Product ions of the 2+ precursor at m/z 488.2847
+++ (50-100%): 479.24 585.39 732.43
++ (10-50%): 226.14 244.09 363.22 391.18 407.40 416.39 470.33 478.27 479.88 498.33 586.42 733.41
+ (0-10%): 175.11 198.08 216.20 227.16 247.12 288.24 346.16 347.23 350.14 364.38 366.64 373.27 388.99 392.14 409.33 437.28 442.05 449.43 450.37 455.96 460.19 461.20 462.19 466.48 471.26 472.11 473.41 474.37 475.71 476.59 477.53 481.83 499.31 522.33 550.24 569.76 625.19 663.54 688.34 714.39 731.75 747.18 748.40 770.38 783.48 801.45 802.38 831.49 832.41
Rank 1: GSVFSPLLR - 0.99
Modifications: none
Monoisotopic mass: 974.5549 Da
Mass error: -0.1 ppm
Share of listed intensity explained: 79%
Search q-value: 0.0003
Organism: Ceratopteris richardii
Peak identities:
m/z 498.33: y4
m/z 585.39: y5
m/z 732.43: y6
m/z 366.64: y6^2
m/z 831.49: y7
m/z 416.39: y7^2
m/z 244.09: b3
m/z 391.18: b4
m/z 478.27: b5
m/z 688.34: b7
m/z 801.45: b8
m/z 407.40: y7-H2O^2
m/z 226.14: b3-H2O
m/z 373.27: b4-H2O
m/z 460.19: b5-H2O
m/z 363.22: a4
m/z 479.24: parent-H2O^2
m/z 392.14: b4 M+1
m/z 499.31: y4 M+1
m/z 586.42: y5 M+1
m/z 733.41: y6 M+1
m/z 802.38: b8 M+1
m/z 832.41: y7 M+1

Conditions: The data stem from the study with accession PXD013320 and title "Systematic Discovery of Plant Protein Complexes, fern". Sample organism: Ceratopteris richardii. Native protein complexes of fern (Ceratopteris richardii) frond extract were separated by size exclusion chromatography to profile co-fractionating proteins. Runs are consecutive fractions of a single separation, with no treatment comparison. Experimental condition: run type: fraction series; material: frond extract; extract: native extract, size exclusion chromatography. Proteins were cut into peptides with trypsin. Mass spectrometer used: Orbitrap Fusion. The fragment scans are low resolution (about ±0.5 m/z).